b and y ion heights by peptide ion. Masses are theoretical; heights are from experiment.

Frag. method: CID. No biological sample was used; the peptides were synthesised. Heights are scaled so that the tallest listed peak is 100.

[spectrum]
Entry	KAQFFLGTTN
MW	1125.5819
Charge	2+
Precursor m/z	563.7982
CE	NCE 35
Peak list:
200.139:2 "b2"|234.108:18 "y2"|311.671:3 "b5²⁺"|328.198:12 "b3"|335.156:4 "y3"|392.178:38 "y4"|447.248:1 "b8²⁺"|475.266:24 "b4"
497.771:5 "b9²⁺"|505.262:37 "y5"|622.335:41 "b5"|652.330:23 "y6"|735.419:100 "b6"|792.440:11 "b7"|799.398:22 "y7"|893.488:34 "b8"
927.457:5 "y8"|994.536:48 "b9"

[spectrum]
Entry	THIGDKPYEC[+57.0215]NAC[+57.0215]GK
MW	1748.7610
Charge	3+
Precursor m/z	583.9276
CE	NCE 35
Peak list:
204.134:2 "y2"|239.114:18 "b2"|352.198:11 "b3"|364.165:1 "y3"|521.254:2 "b9²⁺"|524.246:1 "b5"|549.245:1 "y5"|613.768:5 "y10²⁺"
671.282:2 "y11²⁺"|699.792:47 "y12²⁺"|709.276:3 "y6"|756.334:100 "y13²⁺"|773.824:1 "b13²⁺"|802.335:2 "b14²⁺"|838.318:2 "y7"|1098.434:6 "y9"

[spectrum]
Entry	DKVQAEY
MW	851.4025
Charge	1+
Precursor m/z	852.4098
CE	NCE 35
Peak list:
311.124:7 "y2"|343.198:6 "b3"|382.161:5 "y3"|471.256:17 "b4"|510.219:26 "y4"|542.293:37 "b5"|609.288:15 "y5"|671.336:100 "b6"
737.383:20 "y6"